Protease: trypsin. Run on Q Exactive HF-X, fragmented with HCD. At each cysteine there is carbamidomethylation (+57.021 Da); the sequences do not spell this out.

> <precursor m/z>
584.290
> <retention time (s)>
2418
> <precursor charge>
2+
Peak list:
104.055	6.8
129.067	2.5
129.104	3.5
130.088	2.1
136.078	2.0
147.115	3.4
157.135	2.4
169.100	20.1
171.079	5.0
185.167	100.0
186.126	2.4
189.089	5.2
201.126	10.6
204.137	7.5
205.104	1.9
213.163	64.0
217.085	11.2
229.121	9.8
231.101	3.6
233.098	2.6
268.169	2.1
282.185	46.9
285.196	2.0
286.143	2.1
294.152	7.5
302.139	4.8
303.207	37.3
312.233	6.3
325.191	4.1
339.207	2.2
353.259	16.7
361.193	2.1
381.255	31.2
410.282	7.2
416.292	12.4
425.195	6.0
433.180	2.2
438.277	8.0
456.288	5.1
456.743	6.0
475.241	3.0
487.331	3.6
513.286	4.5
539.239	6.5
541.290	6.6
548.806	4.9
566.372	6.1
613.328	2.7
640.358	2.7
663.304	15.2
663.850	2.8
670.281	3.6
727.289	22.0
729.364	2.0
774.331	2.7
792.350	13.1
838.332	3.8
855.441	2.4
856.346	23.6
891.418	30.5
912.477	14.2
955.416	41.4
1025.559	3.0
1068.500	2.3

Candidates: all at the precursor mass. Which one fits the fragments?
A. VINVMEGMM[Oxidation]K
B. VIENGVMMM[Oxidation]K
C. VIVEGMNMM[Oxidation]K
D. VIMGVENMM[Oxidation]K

Choose C, VIVEGMNMM[Oxidation]K.

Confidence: 95%
Marked peaks: [(147.12, "y1"), (294.15, "y2"), (425.20, "y3"), (539.24, "y4"), (670.28, "y5"), (856.35, "y7"), (955.42, "y8"), (1068.50, "y9"), (213.16, "b2"), (312.23, "b3"), (129.10, "y1-H2O"), (130.09, "y1-NH3"), (361.19, "y3-CH4SO"), (475.24, "y4-CH4SO"), (663.30, "y6-CH4SO"), (792.35, "y7-CH4SO"), (838.33, "y7-H2O"), (891.42, "y8-CH4SO"), (185.17, "a2"), (201.13, "int. VE-CO"), (229.12, "int. VE"), (286.14, "int. VEG"), (104.06, "M immonium")]